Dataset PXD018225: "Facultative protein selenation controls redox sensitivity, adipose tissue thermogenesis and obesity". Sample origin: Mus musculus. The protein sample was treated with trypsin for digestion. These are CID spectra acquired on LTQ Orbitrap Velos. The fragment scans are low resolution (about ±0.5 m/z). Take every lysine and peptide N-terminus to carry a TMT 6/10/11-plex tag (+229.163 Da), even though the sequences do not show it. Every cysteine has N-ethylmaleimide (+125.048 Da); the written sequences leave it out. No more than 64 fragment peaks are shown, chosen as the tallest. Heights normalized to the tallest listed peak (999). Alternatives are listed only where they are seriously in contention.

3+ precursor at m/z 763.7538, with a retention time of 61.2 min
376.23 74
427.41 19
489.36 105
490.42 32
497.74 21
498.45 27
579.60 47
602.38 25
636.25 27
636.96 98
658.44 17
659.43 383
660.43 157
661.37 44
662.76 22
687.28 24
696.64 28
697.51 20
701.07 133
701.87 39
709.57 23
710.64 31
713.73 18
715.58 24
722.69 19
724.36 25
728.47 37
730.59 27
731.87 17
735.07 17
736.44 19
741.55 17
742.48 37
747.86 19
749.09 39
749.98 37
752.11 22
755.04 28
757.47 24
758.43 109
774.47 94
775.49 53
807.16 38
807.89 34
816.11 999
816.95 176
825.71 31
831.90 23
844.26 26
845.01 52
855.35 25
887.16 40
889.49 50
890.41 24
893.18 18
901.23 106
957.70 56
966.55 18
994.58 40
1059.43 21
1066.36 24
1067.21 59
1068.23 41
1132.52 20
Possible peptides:
- RGPCIIYNEDN[Deamidated]GIIK | high, 98%
Calculated mass: 2288.2240 Da
Precursor mass error: +6.8 ppm
Matched intensity: 61%
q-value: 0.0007
From protein: Large ribosomal subunit protein uL4 (Rpl4, Q9D8E6)
Protein positions: 205-219
Neutral mass: 2288.240 Da
Peak assignments: 376.23 -> y1+, 489.36 -> y2+, 490.42 -> y2+ M+1, 602.38 -> y3+, 659.43 -> y4+, 660.43 -> y4+ M+1, 701.07 -> b9++, 757.47 -> y5-NH3+, 758.43 -> b10++, 774.47 -> y5+, 775.49 -> y5+ M+1, 816.11 -> b11++, 889.49 -> y6+, 890.41 -> y6+ M+1, 901.23 -> b13++, 994.58 -> b6+, 1132.52 -> y8+